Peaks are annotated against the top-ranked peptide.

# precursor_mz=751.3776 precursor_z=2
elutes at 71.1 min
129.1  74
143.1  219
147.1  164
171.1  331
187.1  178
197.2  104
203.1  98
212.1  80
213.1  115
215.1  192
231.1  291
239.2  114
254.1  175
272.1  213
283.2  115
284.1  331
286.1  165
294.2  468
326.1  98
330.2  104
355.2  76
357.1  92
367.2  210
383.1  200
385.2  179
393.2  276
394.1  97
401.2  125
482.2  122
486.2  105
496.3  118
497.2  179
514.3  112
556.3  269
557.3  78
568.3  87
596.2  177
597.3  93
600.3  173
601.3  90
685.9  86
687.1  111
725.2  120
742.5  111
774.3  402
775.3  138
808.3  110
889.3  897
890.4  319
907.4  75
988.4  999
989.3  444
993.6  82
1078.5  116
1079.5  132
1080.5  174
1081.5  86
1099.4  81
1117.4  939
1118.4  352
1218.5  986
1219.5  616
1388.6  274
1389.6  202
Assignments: 147.1 y1 +K | 294.2 y2 +F | 393.2 y3 +V | 556.3 y4 +Y | 774.3 y6 +SM | 889.3 y7 +D | 988.4 y8 +V | 1117.4 y9 +E | 1218.5 y10 +T | 1388.6 y12 +GL | 171.1 b2 +LG | 284.1 b3 +L | 385.2 b4 +T | 514.3 b5 +E | 129.1 y1-18 | 367.2 b4-18 | 496.3 b5-18 | 143.1 a2 | 357.1 a4 | 486.2 a5 | 742.5 p-18(2+) | 394.1 y3 iso1 | 557.3 y4 iso1 | 775.3 y6 iso1 | 890.4 y7 iso1 | 989.3 y8 iso1 | 1118.4 y9 iso1 | 1219.5 y10 iso1 | 1389.6 y12 iso1
Sequence: LGLTEVDSMYVFK
Posterior probability: 90%
Other possibilities: none close
Elemental formula: C69H108N14O21S | Error: -8.5 ppm | Explained intensity: 68% | Bond coverage: 11 of 12 | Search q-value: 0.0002 | Source protein: Calsequestrin-1 (CASQ1, P31415) | Location: 121-133 | Taxon: Homo sapiens | Order taken from the database: S8-M9

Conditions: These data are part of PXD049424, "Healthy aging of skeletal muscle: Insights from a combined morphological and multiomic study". The sample was sourced from Homo sapiens. Sample details: material: skeletal muscle biopsy; clinical group: healthy (no neuromuscular disorder); extract: whole tissue protein lysate, tryptic digest. The protease here was trypsin. Peptides were fragmented with HCD and the spectra were recorded on Orbitrap Fusion Lumos. Fragment m/z values are accurate only to about 0.5.